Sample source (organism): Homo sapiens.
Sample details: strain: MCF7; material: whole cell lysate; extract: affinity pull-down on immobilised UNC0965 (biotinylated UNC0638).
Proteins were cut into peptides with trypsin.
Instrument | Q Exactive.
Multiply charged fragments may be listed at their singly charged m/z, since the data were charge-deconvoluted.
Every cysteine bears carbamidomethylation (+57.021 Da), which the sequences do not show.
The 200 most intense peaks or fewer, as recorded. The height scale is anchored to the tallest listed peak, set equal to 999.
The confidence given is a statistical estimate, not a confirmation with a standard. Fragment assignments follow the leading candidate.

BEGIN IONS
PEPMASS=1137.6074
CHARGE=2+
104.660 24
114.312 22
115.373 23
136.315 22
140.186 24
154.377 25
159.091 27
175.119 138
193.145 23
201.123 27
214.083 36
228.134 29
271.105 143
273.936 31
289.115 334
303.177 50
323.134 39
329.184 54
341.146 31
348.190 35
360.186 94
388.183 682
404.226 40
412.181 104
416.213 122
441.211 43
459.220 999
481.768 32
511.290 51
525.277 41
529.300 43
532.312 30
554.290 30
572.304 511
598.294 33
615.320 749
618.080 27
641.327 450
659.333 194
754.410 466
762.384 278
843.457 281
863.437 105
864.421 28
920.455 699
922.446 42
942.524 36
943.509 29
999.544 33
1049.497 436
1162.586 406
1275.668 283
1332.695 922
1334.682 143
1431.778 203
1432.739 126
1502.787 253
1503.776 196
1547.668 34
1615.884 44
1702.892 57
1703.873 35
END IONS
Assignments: y(1)+ +R at 175.119, y(3)+ +GA at 303.177, y(4)+ +T at 404.226, y(6)+ +PN at 615.320, y(7)+ +F at 762.384, y(8)+ +T at 863.437, y(9)+ +G at 920.455, y(10)+ +E at 1049.497, y(11)+ +L at 1162.586, y(12)+ +L at 1275.668, y(13)+ +G at 1332.695, y(14)+ +V at 1431.778, y(15)+ +A at 1502.787, y(16)+ +I at 1615.884, y(17)+ +S at 1702.892, b(3)+ +(+43.01)-STG at 289.115, b(4)+ +V at 388.183, b(5)+ +A at 459.220, b(6)+ +L at 572.304, b(7)+ +S at 659.333, b(9)+ +IA at 843.457, b(10)+ +V at 942.524, b(11)+ +G at 999.544, y(6)-NH3+ at 598.294, b(2)-H2O+ at 214.083, b(3)-H2O+ at 271.105, b(5)-H2O+ at 441.211, b(6)-H2O+ at 554.290, b(7)-H2O+ at 641.327, b(8)-H2O+ at 754.410, a(4)+ at 360.186, internal LS at 201.123, internal GVA at 228.134, internal TGVA at 329.184
Best match: (+43.01)-STGVALSIAVGLLEGTFPNTGAR
Certainty: very likely
Modified residues: carbamylation on the N-terminus
Theoretical neutral mass: 2273.2016 Da
Precursor error: -0.6 ppm
Explained intensity: 87%
Bond coverage: 18 of 22
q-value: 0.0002
Protein: Protein transport protein Sec23B (SEC23B, Q15437)
Location: 265-287